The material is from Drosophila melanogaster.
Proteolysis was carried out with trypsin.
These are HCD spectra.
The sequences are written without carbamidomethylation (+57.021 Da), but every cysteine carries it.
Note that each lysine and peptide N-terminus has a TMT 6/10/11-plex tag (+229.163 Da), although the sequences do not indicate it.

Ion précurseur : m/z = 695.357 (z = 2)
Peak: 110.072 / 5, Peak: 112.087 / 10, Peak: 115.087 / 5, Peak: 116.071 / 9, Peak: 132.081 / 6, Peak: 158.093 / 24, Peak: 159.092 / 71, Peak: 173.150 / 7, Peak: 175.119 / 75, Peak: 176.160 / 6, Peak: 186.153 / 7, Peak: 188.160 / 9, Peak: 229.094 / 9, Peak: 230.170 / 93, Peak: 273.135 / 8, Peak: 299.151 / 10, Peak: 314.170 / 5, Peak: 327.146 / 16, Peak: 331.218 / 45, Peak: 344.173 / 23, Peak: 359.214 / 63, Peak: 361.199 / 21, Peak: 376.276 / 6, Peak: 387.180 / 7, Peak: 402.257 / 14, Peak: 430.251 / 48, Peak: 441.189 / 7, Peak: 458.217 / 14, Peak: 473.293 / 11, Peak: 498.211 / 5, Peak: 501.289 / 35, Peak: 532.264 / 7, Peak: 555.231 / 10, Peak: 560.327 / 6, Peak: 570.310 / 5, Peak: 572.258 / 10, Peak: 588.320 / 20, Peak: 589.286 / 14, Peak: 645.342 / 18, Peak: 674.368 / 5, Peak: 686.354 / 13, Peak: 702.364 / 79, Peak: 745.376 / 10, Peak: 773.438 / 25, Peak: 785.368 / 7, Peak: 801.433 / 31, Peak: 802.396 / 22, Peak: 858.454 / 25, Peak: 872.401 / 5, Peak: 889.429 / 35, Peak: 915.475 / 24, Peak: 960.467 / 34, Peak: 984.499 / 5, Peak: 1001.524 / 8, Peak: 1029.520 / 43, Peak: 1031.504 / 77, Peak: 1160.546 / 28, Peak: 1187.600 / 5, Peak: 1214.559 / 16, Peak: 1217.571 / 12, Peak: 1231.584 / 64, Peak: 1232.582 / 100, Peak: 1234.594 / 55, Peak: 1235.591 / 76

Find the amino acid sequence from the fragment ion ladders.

The precursor appears at m/z 695.357 with charge 2+; its neutral mass is 1388.699 Da.

y series | from C-terminus | start H2O + H+ (19.018):
y1 175.119: +156.101 = R
y2 361.199: +186.080 = W
y4 532.264: +171.065 = maybe G + N; order not shown
y5 589.286: +57.022 = G
y? 745.376: +156.090 = maybe R, or G + V; order not shown
y? 802.396: +57.020 = G
y? 889.429: +87.033 = S
y? 960.467: +71.038 = A
y? 1031.504: +71.037 = A
MH+ - last y ion: 358.20 = E with the terminal +229.16

b series, reading in from the N-terminus, initial value a proton (1.007):
b1 359.214: +358.207 = E with the terminal +229.16
b2 430.251: +71.037 = A
b3 501.289: +71.038 = A
b4 588.320: +87.031 = S
b5 645.342: +57.022 = G
b6 702.364: +57.022 = G
b7 801.433: +99.069 = V
b8 858.454: +57.021 = G
b9 915.475: +57.021 = G
b10 1029.520: +114.045 = N
Whole peptide (MH+, less water) minus the last b ion: 342.18 = maybe R + W; order not shown

For the matched peptide, EAASGGVGGNWR, the calculated mass is 1388.700 Da.

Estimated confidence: firm, 99%
Interpreted peaks: cleaved tag 230.170, b6 702.364, y11 1031.504, y1 175.119, W immonium 159.092, b1 359.214, b2 430.251, a1 331.218, b10 1029.520, y9 889.429, b3 501.289, y10 960.467, b7 801.433, a7 773.438, b8 858.454, b9 915.475, y1-NH3 158.093, y2-NH3 344.173, y8 802.396, y2 361.199, b4 588.320, b5 645.342, y3-NH3 458.217, a2 402.257, y5 589.286, precursor-H2O++ 686.354, a3 473.293, R-NH3 immonium 112.087, y7 745.376, y5-NH3 572.258, int. GGN 229.094, a10 1001.524, y8-NH3 785.368, y4 532.264, a4 560.327, a6 674.368, y9-NH3 872.401, b4-H2O 570.310